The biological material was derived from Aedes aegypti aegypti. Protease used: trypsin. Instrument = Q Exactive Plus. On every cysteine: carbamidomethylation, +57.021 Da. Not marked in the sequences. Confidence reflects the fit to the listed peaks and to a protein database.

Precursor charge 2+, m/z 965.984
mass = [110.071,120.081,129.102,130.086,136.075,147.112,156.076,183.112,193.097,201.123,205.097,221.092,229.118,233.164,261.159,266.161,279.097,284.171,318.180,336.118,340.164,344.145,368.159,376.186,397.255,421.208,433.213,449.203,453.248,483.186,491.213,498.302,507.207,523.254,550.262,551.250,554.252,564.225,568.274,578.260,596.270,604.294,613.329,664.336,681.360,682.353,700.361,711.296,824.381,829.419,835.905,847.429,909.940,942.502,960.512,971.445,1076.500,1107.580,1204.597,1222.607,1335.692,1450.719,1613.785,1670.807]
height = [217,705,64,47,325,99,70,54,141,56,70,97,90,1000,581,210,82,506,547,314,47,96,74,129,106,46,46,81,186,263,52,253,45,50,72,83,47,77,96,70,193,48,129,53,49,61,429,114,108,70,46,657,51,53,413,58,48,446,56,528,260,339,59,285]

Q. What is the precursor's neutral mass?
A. From (m/z − 1.00728) × 2 we get 1929.953 Da.

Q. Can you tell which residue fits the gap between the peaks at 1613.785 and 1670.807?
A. With a residue mass of 57.021, glycine (G) matches the gap of 57.022.

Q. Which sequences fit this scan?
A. LFGYDLDFLFSDTLHK
Reliability: very high, 99%
Next best: none close

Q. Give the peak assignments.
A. {"110.071": "imm H", "120.081": "imm F", "129.102": "y(1)-H2O", "130.086": "y(1)-NH3", "136.075": "imm Y", "147.112": "y(1)", "193.097": "int. GY-CO", "201.123": "int. DL-CO", "205.097": "int. FG", "221.092": "int. GY", "229.118": "int. DL", "233.164": "a(2)", "261.159": "b(2)", "266.161": "y(2)-H2O", "279.097": "int. YD", "284.171": "y(2)", "318.180": "b(3)", "336.118": "int. GYD", "344.145": "int. DLD", "368.159": "int. FGY", "376.186": "int. LDF", "397.255": "y(3)", "449.203": "int. GYDL", "483.186": "int. FGYD", "491.213": "int. DLDF", "498.302": "y(4)", "507.207": "int. YDLD", "523.254": "int. DFLF", "568.274": "a(5)", "578.260": "b(5)-H2O", "596.270": "b(5)", "613.329": "y(5)", "682.353": "y(6)-H2O", "700.361": "y(6)", "824.381": "b(7)", "829.419": "y(7)-H2O", "835.905": "y(14)^2+", "847.429": "y(7)", "942.502": "y(8)-H2O", "960.512": "y(8)", "971.445": "b(8)", "1107.580": "y(9)", "1204.597": "y(10)-H2O", "1222.607": "y(10)", "1335.692": "y(11)", "1450.719": "y(12)", "1613.785": "y(13)", "1670.807": "y(14)"}

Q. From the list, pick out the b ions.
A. b2, b3, b5, b7 and b8.

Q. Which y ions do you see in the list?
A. y1, y2, y3, y4, y5, y6, y7, y8, y9, y10, y11, y12, y13 and y14.